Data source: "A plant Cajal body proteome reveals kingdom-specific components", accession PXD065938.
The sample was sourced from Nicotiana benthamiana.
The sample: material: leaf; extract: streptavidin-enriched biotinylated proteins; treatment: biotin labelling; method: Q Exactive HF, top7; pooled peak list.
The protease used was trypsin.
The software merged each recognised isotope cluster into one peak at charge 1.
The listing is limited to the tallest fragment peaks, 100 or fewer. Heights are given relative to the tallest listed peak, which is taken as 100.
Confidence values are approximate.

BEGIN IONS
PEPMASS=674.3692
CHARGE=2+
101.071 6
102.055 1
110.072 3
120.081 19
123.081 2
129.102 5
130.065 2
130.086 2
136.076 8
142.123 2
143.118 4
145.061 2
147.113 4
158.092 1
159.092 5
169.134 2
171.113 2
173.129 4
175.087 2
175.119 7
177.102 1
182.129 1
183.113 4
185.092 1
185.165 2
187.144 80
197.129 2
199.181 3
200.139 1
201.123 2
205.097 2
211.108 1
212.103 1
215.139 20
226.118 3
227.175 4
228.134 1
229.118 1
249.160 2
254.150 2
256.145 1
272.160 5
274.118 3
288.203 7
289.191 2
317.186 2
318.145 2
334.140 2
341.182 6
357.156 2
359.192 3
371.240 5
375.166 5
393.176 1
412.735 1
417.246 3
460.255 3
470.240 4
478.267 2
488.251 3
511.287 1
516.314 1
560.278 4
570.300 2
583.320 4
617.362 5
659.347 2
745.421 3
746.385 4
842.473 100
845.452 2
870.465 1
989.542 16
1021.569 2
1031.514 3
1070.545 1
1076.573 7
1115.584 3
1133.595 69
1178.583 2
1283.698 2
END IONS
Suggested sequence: TIGSFPQTVELR
ID confidence: 0.99
Elemental formula: C60H98N16O19
Monoisotopic mass: 1346.7194 Da
Precursor error: +3.3 ppm
Share of listed intensity explained: 77%
Backbone bonds with an ion: 10 of 11
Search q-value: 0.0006
Precursor neutral mass: 1346.724 Da
Order not shown by the fragments: T1-I2
What each peak is: 101.071 is imm Q, 102.055 is imm E, 120.081 is imm F, 143.118 is IG-CO internal, 145.061 is GS internal, 158.092 is y1-NH3, 171.113 is IG internal, 173.129 is TV-CO internal, 175.119 is y1, 183.113 is TV-H2O internal, 187.144 is a2, 197.129 is b2-H2O, 201.123 is TV internal, 211.108 is VE-H2O internal, 215.139 is b2, 226.118 is PQ internal, 229.118 is VE internal, 254.150 is b3-H2O, 272.160 is b3, 288.203 is y2, 341.182 is b4-H2O, 359.192 is b4, 412.735 is y7-H2O²⁺, 417.246 is y3, 488.251 is b5-H2O, 516.314 is y4, 617.362 is y5, 745.421 is y6, 842.473 is y7, 989.542 is y8, 1076.573 is y9, 1115.584 is y10-H2O, 1133.595 is y10